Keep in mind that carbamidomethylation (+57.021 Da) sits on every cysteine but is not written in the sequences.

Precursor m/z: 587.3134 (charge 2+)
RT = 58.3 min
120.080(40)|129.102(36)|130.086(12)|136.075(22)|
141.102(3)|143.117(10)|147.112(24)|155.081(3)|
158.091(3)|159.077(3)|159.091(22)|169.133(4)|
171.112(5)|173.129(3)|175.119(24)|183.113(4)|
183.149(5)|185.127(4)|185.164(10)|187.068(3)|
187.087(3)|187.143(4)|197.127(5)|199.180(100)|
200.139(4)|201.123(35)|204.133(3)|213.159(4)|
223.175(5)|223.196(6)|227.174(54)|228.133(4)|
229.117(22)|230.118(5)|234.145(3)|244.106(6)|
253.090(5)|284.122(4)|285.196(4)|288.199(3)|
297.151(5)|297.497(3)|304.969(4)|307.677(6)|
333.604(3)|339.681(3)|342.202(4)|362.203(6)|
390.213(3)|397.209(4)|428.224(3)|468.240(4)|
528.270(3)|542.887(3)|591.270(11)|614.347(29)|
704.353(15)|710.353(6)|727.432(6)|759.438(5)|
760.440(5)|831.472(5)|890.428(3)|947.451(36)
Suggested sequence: LIGWLNDSQK
Probability: 99%
Close rivals: none
PTMs: none | Share of listed intensity explained: 50% | Bonds covered: 6 of 9 | Source protein: E3 ubiquitin-protein ligase listerin (Ltn1, Q6A009) | Measured neutral mass: 1172.612 Da
Annotation:
mz,ion
147.112,y1
362.203,y3
591.270,y5
704.353,y6
890.428,y7
947.451,y8
227.174,b2
129.102,y1-H2O
130.086,y1-NH3
199.180,a2
143.117,int. IG-CO
171.112,int. IG
200.139,int. LN-CO
228.133,int. LN
244.106,int. GW
159.091,Imm-W

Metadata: The sample was sourced from Mus musculus. Sample conditions: material: male germ cells; fraction: fraction 4. Digestion: trypsin. Spectra from Q Exactive HF, fragmentation method HCD.